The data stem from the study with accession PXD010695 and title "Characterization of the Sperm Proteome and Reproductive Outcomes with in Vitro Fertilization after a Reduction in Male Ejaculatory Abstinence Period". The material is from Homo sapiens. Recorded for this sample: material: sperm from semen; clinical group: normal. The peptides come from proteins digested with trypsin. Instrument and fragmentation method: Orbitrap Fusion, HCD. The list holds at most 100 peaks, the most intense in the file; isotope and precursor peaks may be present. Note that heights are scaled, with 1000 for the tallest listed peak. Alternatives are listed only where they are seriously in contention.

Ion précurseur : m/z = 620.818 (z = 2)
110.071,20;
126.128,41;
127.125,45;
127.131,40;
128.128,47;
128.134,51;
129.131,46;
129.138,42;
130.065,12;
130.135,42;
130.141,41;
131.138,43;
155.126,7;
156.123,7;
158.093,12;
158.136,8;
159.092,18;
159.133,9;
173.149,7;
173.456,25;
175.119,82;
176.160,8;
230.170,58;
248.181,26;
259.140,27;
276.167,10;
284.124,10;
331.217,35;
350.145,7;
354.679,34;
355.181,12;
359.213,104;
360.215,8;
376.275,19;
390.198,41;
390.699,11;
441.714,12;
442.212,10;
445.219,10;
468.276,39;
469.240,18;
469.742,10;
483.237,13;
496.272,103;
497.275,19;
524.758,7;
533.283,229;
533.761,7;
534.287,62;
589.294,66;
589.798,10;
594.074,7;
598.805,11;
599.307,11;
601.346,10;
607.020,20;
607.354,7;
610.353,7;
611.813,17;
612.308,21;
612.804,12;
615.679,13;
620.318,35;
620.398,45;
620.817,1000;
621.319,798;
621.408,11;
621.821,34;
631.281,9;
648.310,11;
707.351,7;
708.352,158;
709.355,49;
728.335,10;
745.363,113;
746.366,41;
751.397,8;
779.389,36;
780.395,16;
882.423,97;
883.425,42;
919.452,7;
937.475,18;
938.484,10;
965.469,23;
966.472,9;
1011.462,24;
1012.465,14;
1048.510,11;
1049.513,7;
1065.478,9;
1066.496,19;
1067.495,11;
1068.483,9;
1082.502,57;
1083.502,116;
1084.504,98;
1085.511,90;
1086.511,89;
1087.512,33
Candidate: [+229.1629]-EHPDAWTR
Reliability: 0.99
Modifications: a TMT 6/10/11-plex tag on the N-terminus | Molecular formula: C52[13C]4H82N15[15N]O16 | Share of listed intensity explained: 80% | Bonds covered: 7 of 7 | Protein: Exportin-1 (XPO1, O14980) | Precursor neutral mass: 1239.621 Da | Stretches of unproven order: none
Peaks accounted for: 110.07 imm(H), 126.13 reporter, 127.13 reporter, 127.13 reporter, 128.13 reporter, 128.13 reporter, 129.13 reporter, 129.14 reporter, 130.14 reporter, 130.14 reporter, 131.14 reporter, 158.09 y1-17, 159.09 imm(W), 175.12 y1, 230.17 intact tag, 259.14 y2-17, 276.17 y2, 284.12 PDA internal, 331.22 a1, 350.15 HPD internal, 354.68 b4^2+, 355.18 b4^2+ 13C, 359.21 b1, 360.22 b1 13C, 390.20 b5^2+, 390.70 b5^2+ 13C, 441.71 y7^2+, 442.21 y7^2+ 13C, 445.22 y3-17, 468.28 a2, 483.24 b6^2+, 496.27 b2, 497.28 b2 13C, 524.76 b7-18^2+, 533.28 y4, 533.76 b7^2+, 534.29 y4 13C, 611.81 precursor-18^2+, 612.31 precursor-17^2+, 612.80 precursor-17^2+ 13C, 620.82 precursor^2+, 621.32 precursor^2+ 13C, 621.82 precursor^2+ 13C2, 631.28 y5-17, 648.31 y5, 708.35 b4, 709.36 b4 13C, 728.34 y6-17, 745.36 y6, 746.37 y6 13C, 751.40 a5, 779.39 b5, 780.40 b5 13C, 882.42 y7, 883.43 y7 13C, 937.48 a6, 938.48 a6 13C, 965.47 b6, 966.47 b6 13C, 1048.51 b7-18, 1049.51 b7-18 13C